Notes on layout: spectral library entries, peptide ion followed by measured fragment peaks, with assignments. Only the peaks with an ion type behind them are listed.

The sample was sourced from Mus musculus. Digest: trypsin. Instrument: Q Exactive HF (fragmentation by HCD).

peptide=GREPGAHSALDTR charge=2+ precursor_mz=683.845
175.119  5 (y1+)
197.104  4 (b2-NH3+)
214.130  4 (b2+)
259.140  2 (y2-NH3+)
276.167  100 (y2+)
315.178  3 (a3+)
343.173  7 (b3+)
391.194  2 (y3+)
512.762  3 (y10++)
546.266  3 (b11++)
568.279  3 (b6+)
662.342  2 (y6+)
674.838  6 (parent-H2O++)
675.333  15 (parent-NH3++)
799.408  2 (y7+)
1024.520  10 (y10+)
1073.513  2 (b11-H2O+)
1074.499  5 (b11-NH3+)
1091.524  74 (b11+)
1153.564  3 (y11+)
Reliability: secure

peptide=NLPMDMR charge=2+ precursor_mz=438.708
175.119  11 (y1+)
200.140  86 (a2+)
201.106  5 (internal PM-CO)
228.135  9 (b2+)
229.101  2 (internal PM)
289.133  3 (y2-NH3+)
306.160  65 (y2+)
325.144  30 (y5++)
344.129  9 (internal PMD)
421.185  9 (y3+)
552.228  18 (y4+)
632.254  5 (y5-NH3+)
649.280  100 (y5+)
Reliability: secure

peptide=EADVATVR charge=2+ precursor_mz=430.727
173.092  16 (a2+)
173.129  2 (internal TV-CO)
175.119  19 (y1+)
183.077  15 (b2-H2O+)
187.108  19 (internal DV-CO)
201.087  3 (b2+)
201.124  2 (internal TV)
215.103  3 (internal DV)
257.161  5 (y2-NH3+)
274.188  8 (y2+)
298.104  17 (b3-H2O+)
316.114  3 (b3+)
358.208  3 (y3-NH3+)
375.236  32 (y3+)
397.172  5 (b4-H2O+)
428.262  8 (y4-H2O+)
446.273  100 (y4+)
545.341  22 (y5+)
660.368  32 (y6+)
731.405  5 (y7+)
Reliability: secure

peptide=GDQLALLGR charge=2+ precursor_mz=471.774
145.061  6 (a2+)
157.134  6 (internal LA-CO)
158.092  4 (y1-NH3+)
173.056  19 (b2+)
175.119  8 (y1+)
185.128  5 (internal LA)
215.114  4 (y2-NH3+)
232.141  19 (y2+)
244.093  7 (internal DQ)
273.119  3 (a3+)
283.104  6 (b3-H2O+)
284.088  3 (b3-NH3+)
298.213  3 (internal LAL)
301.114  25 (b3+)
328.198  6 (y3-NH3+)
345.225  26 (y3+)
414.200  4 (b4+)
458.309  40 (y4+)
529.346  100 (y5+)
642.430  47 (y6+)
753.462  9 (y7-NH3+)
770.489  7 (y7+)
Reliability: secure